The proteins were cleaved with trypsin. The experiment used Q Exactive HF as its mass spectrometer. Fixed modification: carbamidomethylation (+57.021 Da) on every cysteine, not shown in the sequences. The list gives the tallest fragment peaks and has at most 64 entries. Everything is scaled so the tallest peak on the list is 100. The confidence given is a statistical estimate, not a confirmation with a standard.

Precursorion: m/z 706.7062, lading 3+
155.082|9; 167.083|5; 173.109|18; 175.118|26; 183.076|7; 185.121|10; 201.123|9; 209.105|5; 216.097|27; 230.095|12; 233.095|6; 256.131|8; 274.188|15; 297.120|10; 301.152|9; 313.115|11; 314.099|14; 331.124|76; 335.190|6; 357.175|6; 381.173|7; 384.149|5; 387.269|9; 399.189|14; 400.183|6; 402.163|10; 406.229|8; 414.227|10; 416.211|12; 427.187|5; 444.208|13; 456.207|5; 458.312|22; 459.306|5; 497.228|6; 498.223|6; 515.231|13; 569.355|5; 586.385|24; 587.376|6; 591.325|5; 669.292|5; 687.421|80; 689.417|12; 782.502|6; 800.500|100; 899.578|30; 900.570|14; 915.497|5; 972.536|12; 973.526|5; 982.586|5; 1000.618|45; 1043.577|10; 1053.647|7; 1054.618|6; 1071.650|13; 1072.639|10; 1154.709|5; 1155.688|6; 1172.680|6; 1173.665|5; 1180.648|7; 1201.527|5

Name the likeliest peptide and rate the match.
TNDIAGDGTTTATVLTQAIVR 99%

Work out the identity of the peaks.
{"y1": 175.12, "y2": 274.19, "y3": 387.27, "y4": 458.31, "y6": 687.42, "y7": 800.50, "y8": 899.58, "y9": 1000.62, "y10": 1071.65, "y11": 1172.68, "b2": 216.10, "b3": 331.12, "b4": 444.21, "y7-H2O": 782.50, "y9-H2O": 982.59, "y10-H2O": 1053.65, "y10-NH3": 1054.62, "y11-H2O": 1154.71, "y11-NH3": 1155.69, "b3-H2O": 313.12, "b3-NH3": 314.10, "b4-NH3": 427.19, "b5-H2O": 497.23, "b5-NH3": 498.22, "b7-H2O": 669.29, "b13-H2O": 1201.53, "a4": 416.21, "int. TV": 201.12, "int. TQA": 301.15, "int. DIAG": 357.18}
Looks chimeric with: EANYTMLLHAGPEIAVASTK (3+, m/z 706.03): y3 335.19, y4 406.23, y7 689.42, y10 972.54, y11 1043.58